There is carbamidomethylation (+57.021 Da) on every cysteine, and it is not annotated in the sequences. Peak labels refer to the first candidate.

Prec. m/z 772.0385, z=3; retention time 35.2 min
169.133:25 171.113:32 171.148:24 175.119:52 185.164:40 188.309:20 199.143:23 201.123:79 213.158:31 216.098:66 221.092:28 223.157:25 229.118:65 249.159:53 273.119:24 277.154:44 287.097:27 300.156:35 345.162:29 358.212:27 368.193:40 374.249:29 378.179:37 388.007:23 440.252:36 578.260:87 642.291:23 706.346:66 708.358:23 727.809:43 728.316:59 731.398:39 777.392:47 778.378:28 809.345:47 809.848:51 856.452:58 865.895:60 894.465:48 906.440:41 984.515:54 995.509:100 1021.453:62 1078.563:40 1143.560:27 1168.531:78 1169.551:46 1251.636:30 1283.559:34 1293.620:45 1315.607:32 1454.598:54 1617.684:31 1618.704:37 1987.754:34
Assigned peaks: y3 +CAK (378.179), y5 +AE (578.260), y6 +K (706.346), y7 +A (777.392), y8 +E (906.440), y9 +D (1021.453), y10 +F (1168.531), y11 +D (1283.559), y11++ (642.291), y13 +GN (1454.598), y13++ (727.809), y14 +Y (1617.684), y14++ (809.345), y15++ +L (865.895), b2 +LG (171.113), y2-NH3 (201.123), y6-NH3++ (345.162), b4-H2O (368.193), internal-GSQ (273.119), internal-GND (287.097), y13++ M+1 (728.316), y14++ M+1 (809.848)
Peptide: LGSQVVLYGNDFDEAKAECAK (prob. 99%)
Formula: C100H156N26O35S; Mass error: -0.4 ppm; Intensity explained: 45%; Protein: Threonine dehydratase, mitochondrial (ILV1, P00927); Taxon: Saccharomyces cerevisiae; Precursor neutral mass: 2313.094 Da; Residues whose order the peaks leave open: L1-G2, S3-V6, G9-N10, A17-E18, C19-K21
Probable second peptide in the scan: DLATM[Oxidation]TYEEVAKR [z=2] - y1 (175.119), b2 (229.118), b3 (300.156), y3 (374.249), y7 (894.465), y8 (995.509)

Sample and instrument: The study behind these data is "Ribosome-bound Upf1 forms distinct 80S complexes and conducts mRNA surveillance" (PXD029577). Sample source (organism): Saccharomyces cerevisiae. Recorded for this sample: method: Orbitrap Fusion Lumos, C-terminal FLAG tag dataset. Enzyme: trypsin.